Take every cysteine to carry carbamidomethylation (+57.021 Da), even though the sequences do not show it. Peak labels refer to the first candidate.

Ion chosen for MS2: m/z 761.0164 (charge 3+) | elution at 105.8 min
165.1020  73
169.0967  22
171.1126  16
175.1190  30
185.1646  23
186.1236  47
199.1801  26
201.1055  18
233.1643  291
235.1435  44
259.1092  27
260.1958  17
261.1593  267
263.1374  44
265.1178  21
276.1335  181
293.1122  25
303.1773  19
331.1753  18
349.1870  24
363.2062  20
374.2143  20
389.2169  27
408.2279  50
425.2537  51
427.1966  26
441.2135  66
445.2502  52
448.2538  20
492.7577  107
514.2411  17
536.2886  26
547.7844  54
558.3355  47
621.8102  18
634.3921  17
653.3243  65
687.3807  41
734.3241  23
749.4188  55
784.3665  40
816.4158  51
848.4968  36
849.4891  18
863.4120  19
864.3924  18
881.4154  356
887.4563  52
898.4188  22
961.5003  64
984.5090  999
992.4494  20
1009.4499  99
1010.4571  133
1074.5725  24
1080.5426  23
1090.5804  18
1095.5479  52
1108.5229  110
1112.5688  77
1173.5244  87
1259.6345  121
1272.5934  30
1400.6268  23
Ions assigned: 175.1190 (y1+), 441.2135 (y7++), 514.2411 (b5+), 653.3243 (y5+), 734.3241 (b7+), 784.3665 (y6+), 863.4120 (y7-H2O+), 864.3924 (y7-NH3+), 881.4154 (y7+), 992.4494 (y8-H2O+), 1009.4499 (b9+), 1010.4571 (y8+), 1108.5229 (b10+), 1173.5244 (y9+), 1272.5934 (y10+), 1400.6268 (b12+)
First choice: GYGVHGYFQVYEPMTEFTR (near certain, 99%)
Formula: C106H145N25O30S | Explained intensity: 25% | Bonds covered: 9 of 18 | Protein's organism: Bacillus atrophaeus | Precursor neutral mass: 2280.027 Da | Order not fixed by the main ion series: G1-H5, G6-Y7, F8-Q9, T15-T18

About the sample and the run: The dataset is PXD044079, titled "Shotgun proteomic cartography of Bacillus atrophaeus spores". Sample source (organism): Bacillus atrophaeus ATCC 9372. Recorded for this sample: strain: ATCC 9372; material: spores; extract: SDS-PAGE single band, trypsin digest. The protein sample was treated with trypsin for digestion. Acquisition was done on Q Exactive HF.